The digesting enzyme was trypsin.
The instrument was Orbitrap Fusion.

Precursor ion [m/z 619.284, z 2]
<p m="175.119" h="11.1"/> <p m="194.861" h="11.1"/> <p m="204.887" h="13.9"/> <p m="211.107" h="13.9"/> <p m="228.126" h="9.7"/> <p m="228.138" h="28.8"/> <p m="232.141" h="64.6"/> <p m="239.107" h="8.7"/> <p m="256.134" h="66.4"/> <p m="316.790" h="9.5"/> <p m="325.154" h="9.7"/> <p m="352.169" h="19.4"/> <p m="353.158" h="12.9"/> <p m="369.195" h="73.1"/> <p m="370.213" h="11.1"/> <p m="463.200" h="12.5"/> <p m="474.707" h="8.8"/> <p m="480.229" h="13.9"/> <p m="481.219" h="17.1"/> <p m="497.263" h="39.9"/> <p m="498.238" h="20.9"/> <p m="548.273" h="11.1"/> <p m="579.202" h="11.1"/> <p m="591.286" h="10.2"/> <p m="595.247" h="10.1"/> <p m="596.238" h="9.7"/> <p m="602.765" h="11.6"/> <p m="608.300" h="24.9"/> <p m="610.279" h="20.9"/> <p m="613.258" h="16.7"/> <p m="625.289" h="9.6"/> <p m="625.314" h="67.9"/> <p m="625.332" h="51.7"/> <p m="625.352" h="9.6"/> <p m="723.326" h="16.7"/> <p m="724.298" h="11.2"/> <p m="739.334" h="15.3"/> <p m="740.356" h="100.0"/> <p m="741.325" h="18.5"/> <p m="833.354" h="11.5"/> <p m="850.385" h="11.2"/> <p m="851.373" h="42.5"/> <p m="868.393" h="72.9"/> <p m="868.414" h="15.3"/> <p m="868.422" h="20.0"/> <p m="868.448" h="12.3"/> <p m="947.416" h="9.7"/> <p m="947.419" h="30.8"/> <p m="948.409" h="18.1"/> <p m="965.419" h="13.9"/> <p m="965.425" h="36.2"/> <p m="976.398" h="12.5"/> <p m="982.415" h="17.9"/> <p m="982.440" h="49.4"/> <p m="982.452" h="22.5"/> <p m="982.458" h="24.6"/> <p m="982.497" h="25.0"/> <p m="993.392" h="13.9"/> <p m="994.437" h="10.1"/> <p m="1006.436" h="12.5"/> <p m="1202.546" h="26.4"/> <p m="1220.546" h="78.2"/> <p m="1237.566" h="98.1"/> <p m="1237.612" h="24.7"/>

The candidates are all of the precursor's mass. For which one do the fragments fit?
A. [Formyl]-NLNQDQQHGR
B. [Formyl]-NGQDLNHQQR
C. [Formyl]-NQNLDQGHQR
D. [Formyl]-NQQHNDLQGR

A; [Formyl]-NLNQDQQHGR.

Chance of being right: 0.90
Ions assigned: [(175.119, "y1"), (228.138, "a2"), (232.141, "y2"), (239.107, "b2-NH3"), (256.134, "b2"), (352.169, "y3-NH3"), (369.195, "y3"), (480.229, "b4-H2O"), (497.263, "y4"), (498.238, "b4"), (548.273, "y9^2"), (595.247, "b5-H2O"), (596.238, "b5-NH3"), (608.300, "y5-NH3"), (610.279, "precursor-H2O^2"), (613.258, "b5"), (625.314, "y5"), (723.326, "y6-NH3"), (724.298, "b6-NH3"), (740.356, "y6"), (741.325, "b6"), (850.385, "y7-H2O"), (851.373, "b7-H2O"), (868.393, "y7"), (965.419, "y8-NH3"), (982.440, "y8"), (1006.436, "b8"), (1237.566, "precursor")]